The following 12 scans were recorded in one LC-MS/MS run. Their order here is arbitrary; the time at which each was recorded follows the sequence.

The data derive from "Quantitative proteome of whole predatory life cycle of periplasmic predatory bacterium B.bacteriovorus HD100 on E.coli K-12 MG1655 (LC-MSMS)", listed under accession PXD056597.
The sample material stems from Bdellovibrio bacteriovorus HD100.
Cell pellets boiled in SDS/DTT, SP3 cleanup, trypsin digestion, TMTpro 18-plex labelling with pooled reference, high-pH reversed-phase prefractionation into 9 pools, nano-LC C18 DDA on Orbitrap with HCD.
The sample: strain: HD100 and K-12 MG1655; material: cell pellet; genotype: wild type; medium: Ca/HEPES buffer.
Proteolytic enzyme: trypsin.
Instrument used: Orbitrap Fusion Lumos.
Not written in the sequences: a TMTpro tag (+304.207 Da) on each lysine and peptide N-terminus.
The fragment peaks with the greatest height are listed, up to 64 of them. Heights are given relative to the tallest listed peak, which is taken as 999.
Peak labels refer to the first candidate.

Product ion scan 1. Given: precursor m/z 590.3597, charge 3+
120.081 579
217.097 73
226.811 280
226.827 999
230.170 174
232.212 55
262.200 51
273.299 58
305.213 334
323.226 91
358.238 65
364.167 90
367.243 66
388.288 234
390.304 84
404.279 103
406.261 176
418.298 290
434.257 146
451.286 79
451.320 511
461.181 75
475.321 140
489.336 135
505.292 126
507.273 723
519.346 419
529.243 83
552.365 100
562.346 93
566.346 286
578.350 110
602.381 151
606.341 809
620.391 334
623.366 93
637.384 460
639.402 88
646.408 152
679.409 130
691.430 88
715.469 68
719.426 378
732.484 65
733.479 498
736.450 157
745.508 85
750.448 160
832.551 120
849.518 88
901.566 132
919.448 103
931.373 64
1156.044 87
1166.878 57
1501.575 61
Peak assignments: 451.320: y(1), 733.479: b(4), 637.384: y(3), 519.346: b(2), 719.426: y(4)-NH3, 620.391: b(3), 305.213: cleaved tag, 418.298: b(1), 566.346: y(2), 736.450: y(4), 602.381: b(3)-H2O, 901.566: b(6)-H2O, 832.551: b(5), 390.304: a(1), 715.469: b(4)-H2O
Likeliest peptide: LTTLVSNVADK - confident, 99%
Recorded at 78.5 min

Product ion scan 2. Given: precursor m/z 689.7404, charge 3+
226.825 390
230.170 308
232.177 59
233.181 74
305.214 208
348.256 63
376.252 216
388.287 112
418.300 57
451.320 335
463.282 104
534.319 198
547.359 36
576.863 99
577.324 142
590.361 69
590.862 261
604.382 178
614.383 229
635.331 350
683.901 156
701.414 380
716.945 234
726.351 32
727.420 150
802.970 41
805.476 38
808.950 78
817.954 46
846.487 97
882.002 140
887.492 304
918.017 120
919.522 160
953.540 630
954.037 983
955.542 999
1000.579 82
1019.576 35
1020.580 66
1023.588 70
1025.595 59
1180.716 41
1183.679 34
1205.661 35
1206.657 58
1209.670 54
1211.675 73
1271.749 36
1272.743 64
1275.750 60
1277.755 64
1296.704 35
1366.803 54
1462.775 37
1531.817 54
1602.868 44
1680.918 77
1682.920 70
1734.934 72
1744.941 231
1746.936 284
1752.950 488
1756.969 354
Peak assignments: 701.414: y(3), 635.331: b(4), 451.320: y(1), 887.492: y(4), 590.862: b(6)^2, 716.945: y(6)^2, 614.383: y(2), 376.252: b(1), 305.214: cleaved tag, 534.319: b(5)^2, 683.901: b(7)^2, 727.420: b(8)^2, 463.282: b(2), 846.487: y(9)^2, 1000.579: y(5), 808.950: b(9)^2, 348.256: a(1), 1366.803: b(7), 1180.716: b(6), 802.970: y(8)^2
Likeliest peptide: ASGDKLWSYK - confident, 99%
Recorded at 64.1 min

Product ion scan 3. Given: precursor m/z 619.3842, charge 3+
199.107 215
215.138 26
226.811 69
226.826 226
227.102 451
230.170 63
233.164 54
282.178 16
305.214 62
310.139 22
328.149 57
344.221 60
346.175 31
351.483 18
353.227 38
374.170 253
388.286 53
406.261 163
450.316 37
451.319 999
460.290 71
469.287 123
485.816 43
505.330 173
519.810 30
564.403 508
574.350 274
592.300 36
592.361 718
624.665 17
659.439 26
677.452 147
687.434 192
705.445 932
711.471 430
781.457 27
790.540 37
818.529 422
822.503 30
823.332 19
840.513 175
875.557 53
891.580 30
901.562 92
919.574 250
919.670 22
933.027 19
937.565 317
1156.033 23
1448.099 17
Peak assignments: 451.319: y(1), 705.445: b(4), 592.361: b(3), 564.403: y(2), 227.102: int. PE, 711.471: y(3), 818.529: b(5), 937.565: y(5), 574.350: b(3)-H2O, 374.170: int. PEF, 919.574: b(6), 199.107: int. TP, 687.434: b(4)-H2O, 840.513: y(4), 505.330: b(2), 406.261: b(1), 677.452: a(4), 469.287: y(5)^2, 901.562: b(6)-H2O, 305.214: cleaved tag, 328.149: int. TPE, 519.810: y(6)^2, 891.580: a(6), 822.503: y(4)-H2O, 215.138: int. LT, 310.139: int. TPE-H2O
Likeliest peptide: TVSILTPEFIK - confident, 99%
Recorded at 85.7 min

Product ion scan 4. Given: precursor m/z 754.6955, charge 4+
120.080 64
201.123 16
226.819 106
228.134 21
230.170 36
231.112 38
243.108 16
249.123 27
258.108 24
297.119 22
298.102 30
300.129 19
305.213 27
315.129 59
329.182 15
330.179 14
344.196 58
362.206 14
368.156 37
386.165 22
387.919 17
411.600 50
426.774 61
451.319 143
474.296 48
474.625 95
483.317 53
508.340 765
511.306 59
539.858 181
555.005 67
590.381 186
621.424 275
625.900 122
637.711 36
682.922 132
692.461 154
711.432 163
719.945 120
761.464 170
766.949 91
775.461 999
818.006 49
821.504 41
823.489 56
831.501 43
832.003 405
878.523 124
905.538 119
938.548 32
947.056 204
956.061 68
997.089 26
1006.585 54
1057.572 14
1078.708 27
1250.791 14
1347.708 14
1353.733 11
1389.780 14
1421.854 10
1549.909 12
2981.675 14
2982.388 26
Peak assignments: 775.461: b(9)^2, 508.340: y(2), 832.003: b(10)^2, 621.424: y(3), 947.056: b(12)-H2O^2, 590.381: b(5)^2, 539.858: b(4)^2, 711.432: b(8)^2, 692.461: y(4), 451.319: y(1), 682.922: b(7)^2, 878.523: y(6), 625.900: b(6)^2, 905.538: b(11)^2, 766.949: b(9)-NH3^2, 956.061: b(12)^2, 120.080: immonium F, 426.774: b(2)^2, 315.129: int. QGE, 344.196: int. IFT-H2O, 823.489: b(10)-NH3^2, 1006.585: y(7), 483.317: b(3)^2, 821.504: y(5), 231.112: int. FT-H2O, 249.123: int. FT, 305.213: cleaved tag, 1078.708: b(4), 997.089: b(13)-NH3^2, 258.108: int. GEA, 386.165: int. QGEA, 297.119: int. QGE-H2O, 228.134: int. VQ, 300.129: int. NGQ, 243.108: int. ANG, 201.123: int. TV, 329.182: int. TVQ, 1250.791: b(6), 362.206: int. IFT, 1549.909: b(9), 1421.854: b(8)
Likeliest peptide: KDLLTANGQIFTVQGEAIGK - confident, 99%
Recorded at 79.6 min

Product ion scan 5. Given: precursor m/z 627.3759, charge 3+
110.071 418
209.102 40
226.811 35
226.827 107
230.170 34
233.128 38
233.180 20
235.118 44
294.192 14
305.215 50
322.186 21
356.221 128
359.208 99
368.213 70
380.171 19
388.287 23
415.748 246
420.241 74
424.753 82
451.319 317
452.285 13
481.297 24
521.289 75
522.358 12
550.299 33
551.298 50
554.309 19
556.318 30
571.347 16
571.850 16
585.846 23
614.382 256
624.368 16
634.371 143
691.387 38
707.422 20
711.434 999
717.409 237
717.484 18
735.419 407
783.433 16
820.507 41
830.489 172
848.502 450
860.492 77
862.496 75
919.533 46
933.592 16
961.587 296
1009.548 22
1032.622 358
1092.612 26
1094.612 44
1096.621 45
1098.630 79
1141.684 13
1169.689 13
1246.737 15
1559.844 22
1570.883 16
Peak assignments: 711.434: y(3), 848.502: b(5), 110.071: immonium H, 735.419: b(4), 1032.622: b(7), 451.319: y(1), 961.587: b(6), 614.382: y(2), 717.409: b(4)-H2O, 830.489: b(5)-H2O, 634.371: b(3), 356.221: y(3)^2, 424.753: y(4)^2, 521.289: b(2), 420.241: b(1), 305.215: cleaved tag, 919.533: y(5), 235.118: int. HP, 820.507: a(5), 209.102: int. AH, 322.186: int. LAH, 707.422: a(4), 933.592: a(6), 1246.737: y(8), 1141.684: a(8), 1169.689: b(8)
Likeliest peptide: DTLTILAHPYK - confident, 99%
Recorded at 70.6 min

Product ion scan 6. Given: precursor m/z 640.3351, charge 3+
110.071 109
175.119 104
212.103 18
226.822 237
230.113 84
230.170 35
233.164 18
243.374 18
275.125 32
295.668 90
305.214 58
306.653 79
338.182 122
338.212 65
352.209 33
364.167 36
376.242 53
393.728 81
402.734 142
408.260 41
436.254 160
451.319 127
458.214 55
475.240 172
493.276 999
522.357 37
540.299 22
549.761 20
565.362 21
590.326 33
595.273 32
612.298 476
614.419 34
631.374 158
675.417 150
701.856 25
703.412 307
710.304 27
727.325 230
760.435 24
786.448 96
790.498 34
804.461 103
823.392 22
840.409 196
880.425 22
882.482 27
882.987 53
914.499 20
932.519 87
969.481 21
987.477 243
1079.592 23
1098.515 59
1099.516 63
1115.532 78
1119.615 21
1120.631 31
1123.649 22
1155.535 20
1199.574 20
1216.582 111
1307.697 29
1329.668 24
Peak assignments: 493.276: b(2), 612.298: y(4), 703.412: b(4), 987.477: y(7), 727.325: y(5), 840.409: y(6), 475.240: y(3), 436.254: b(1), 675.417: a(4), 338.182: y(2), 1216.582: y(9), 110.071: immonium H, 175.119: y(1), 804.461: b(5), 786.448: b(5)-H2O, 932.519: b(6), 230.113: int. TQ, 306.653: y(4)^2, 1115.532: y(8), 1099.516: y(8)-NH3 M+1, 1098.515: y(8)-NH3, 305.214: cleaved tag, 458.214: y(3)-NH3, 408.260: a(1), 364.167: y(5)^2, 590.326: b(3), 595.273: y(4)-NH3, 275.125: int. HH, 1307.697: b(9), 710.304: y(5)-NH3, 1329.668: y(10), 1079.592: b(7), 914.499: b(6)-H2O, 549.761: y(8)-NH3^2, 212.103: int. TQ-H2O
Likeliest peptide: MGPITQFIDHHYR - confident, 99%
Recorded at 72.1 min

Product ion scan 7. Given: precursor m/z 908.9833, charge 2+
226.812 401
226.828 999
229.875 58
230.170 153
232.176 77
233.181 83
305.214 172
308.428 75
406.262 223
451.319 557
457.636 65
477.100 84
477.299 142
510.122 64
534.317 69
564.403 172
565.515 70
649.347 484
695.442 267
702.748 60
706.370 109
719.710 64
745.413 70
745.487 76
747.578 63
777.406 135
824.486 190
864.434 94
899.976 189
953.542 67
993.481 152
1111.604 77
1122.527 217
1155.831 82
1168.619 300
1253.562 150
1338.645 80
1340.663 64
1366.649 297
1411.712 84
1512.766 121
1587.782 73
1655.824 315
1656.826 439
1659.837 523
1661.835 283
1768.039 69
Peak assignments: 451.319: y(1), 649.347: b(4), 1168.619: y(8), 1366.649: b(11), 695.442: y(3), 406.262: b(1), 1122.527: b(9), 824.486: y(4), 899.976: p-H2O^2, 564.403: y(2), 305.214: cleaved tag, 993.481: b(8), 1253.562: b(10), 477.299: b(2), 777.406: b(6), 706.370: b(5), 864.434: b(7), 1411.712: y(11), 1338.645: a(11), 1111.604: y(7), 534.317: b(3), 1340.663: y(10)
Likeliest peptide: TAGDGASEEMLK - confident, 99%
Recorded at 53.5 min

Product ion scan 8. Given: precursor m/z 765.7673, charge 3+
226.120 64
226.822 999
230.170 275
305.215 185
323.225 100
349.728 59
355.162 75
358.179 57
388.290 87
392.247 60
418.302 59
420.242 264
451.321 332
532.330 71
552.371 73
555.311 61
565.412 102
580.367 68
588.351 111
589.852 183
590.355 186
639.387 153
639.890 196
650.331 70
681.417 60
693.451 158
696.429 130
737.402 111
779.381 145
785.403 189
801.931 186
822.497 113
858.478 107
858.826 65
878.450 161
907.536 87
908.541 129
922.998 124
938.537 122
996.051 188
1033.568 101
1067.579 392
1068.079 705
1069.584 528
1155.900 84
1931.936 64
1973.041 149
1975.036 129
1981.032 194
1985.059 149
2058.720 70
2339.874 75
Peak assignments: 451.321: y(1), 420.242: b(1), 801.931: b(8)^2, 305.215: cleaved tag, 878.450: b(5), 693.451: y(3), 779.381: b(4), 922.998: b(10)^2, 938.537: y(10)^2, 822.497: y(4), 737.402: b(7)^2, 858.478: b(9)^2, 650.331: b(3), 580.367: y(2), 392.247: a(1)
Likeliest peptide: DTEEVYKEIEK - confident, 99%
Recorded at 61.4 min

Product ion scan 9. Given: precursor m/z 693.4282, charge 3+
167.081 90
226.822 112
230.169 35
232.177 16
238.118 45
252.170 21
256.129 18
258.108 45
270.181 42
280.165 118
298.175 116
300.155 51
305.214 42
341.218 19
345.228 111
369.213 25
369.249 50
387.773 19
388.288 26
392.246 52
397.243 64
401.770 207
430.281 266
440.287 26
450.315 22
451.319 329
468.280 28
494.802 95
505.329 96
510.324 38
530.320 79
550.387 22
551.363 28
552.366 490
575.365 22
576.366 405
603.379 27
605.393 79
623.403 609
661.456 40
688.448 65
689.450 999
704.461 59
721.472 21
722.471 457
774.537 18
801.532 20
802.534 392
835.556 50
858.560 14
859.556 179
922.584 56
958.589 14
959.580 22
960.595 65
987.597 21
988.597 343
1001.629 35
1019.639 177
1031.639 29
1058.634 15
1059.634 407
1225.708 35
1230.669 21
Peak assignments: 689.450: b(4), 623.403: y(3), 552.366: y(2), 722.471: y(4), 1059.634: b(8), 576.366: b(3), 802.534: b(5), 988.597: b(7), 451.319: y(1), 859.556: b(6), 1019.639: y(7), 280.165: int. PSI-H2O, 298.175: int. PSI, 505.329: b(2), 605.393: y(3)-H2O, 397.243: int. PSIV, 704.461: y(4)-H2O, 922.584: y(6), 392.246: b(1), 300.155: int. IGE, 835.556: y(5), 258.108: int. GEA, 238.118: int. APS-H2O, 305.214: cleaved tag, 661.456: a(4), 510.324: y(7)^2, 1001.629: y(7)-H2O, 1225.708: b(10)-H2O, 1031.639: a(8), 468.280: int. PSIVA, 369.213: int. APSI, 256.129: int. APS, 774.537: a(5)
Likeliest peptide: SIALIGEAPSIVATK - confident, 99%
Recorded at 83.3 min

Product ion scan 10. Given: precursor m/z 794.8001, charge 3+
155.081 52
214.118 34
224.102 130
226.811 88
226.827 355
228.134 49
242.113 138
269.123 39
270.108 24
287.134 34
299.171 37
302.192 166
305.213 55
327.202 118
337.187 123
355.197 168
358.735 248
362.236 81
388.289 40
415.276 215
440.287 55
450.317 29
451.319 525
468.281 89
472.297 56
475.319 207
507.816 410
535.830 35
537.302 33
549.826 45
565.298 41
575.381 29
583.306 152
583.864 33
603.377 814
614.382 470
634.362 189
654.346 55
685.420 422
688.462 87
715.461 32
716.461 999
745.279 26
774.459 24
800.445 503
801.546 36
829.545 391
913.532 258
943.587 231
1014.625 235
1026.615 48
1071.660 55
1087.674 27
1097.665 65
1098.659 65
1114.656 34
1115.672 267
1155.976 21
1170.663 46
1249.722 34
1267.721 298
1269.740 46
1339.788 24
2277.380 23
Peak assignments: 716.461: b(4), 603.377: b(3), 451.319: y(1), 800.445: y(4), 614.382: y(2), 685.420: y(3), 829.545: b(5), 1267.721: y(9), 1115.672: b(8), 913.532: y(5), 1014.625: b(7), 943.587: b(6), 475.319: b(2), 634.362: y(9)^2, 355.197: int. PGSL, 583.306: int. PGSLLD, 242.113: int. PGS, 224.102: int. PGS-H2O, 468.281: int. PGSLL, 688.462: a(4), 362.236: b(1), 1098.659: b(8)-H2O M+1, 1097.665: b(8)-H2O, 305.213: cleaved tag, 155.081: int. PG, 228.134: int. IN, 1026.615: y(6), 1170.663: y(8), 1269.740: b(10), 269.123: int. NAT-H2O, 299.171: int. INA, 801.546: a(5), 287.134: int. NAT, 575.381: a(3), 1087.674: a(8)
Likeliest peptide: GIQIINATPGSLLDAYK - confident, 99%
Recorded at 86.7 min

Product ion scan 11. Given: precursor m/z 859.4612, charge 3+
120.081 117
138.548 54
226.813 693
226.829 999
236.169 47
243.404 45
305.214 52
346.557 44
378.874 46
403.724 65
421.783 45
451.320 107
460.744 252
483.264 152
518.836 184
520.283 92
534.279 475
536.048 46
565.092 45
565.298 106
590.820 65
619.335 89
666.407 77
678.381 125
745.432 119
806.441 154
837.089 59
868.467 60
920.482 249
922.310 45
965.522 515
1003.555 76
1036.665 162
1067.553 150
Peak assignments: 965.522: y(6), 920.482: b(5), 806.441: b(4), 483.264: y(6)^2, 1067.553: b(6), 678.381: b(3), 120.081: immonium F, 451.320: y(1), 565.298: b(2), 666.407: y(3), 868.467: y(5), 305.214: cleaved tag
Likeliest peptide: MELQNFIGGAFVPSDSQK - confident, 99%
Recorded at 87.4 min

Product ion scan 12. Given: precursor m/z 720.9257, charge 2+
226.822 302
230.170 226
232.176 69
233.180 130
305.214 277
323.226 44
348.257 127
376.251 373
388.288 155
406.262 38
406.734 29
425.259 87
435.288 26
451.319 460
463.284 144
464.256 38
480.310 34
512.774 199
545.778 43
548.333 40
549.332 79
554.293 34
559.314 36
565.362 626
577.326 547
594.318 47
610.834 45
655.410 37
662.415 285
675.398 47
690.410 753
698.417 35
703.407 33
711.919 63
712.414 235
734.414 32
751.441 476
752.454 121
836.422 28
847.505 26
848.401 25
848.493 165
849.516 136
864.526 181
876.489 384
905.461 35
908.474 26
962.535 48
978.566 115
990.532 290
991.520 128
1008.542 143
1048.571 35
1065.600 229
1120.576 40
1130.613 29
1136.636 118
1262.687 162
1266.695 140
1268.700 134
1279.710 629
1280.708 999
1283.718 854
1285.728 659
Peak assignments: 690.410: b(4), 565.362: y(2), 577.326: b(3), 751.441: y(3), 451.319: y(1), 876.489: b(5), 376.251: b(1), 990.532: b(6), 662.415: a(4), 305.214: cleaved tag, 712.414: p-NH3^2, 1065.600: y(6), 864.526: y(4), 848.493: a(5), 463.284: b(2), 348.257: a(1), 978.566: y(5), 549.332: a(3), 711.919: p-H2O^2, 962.535: a(6), 548.333: y(2)-NH3, 559.314: b(3)-H2O, 1048.571: y(6)-NH3, 734.414: y(3)-NH3, 847.505: y(4)-NH3, 435.288: a(2)
Likeliest peptide: ASNLWNK - confident, 99%
Recorded at 60.3 min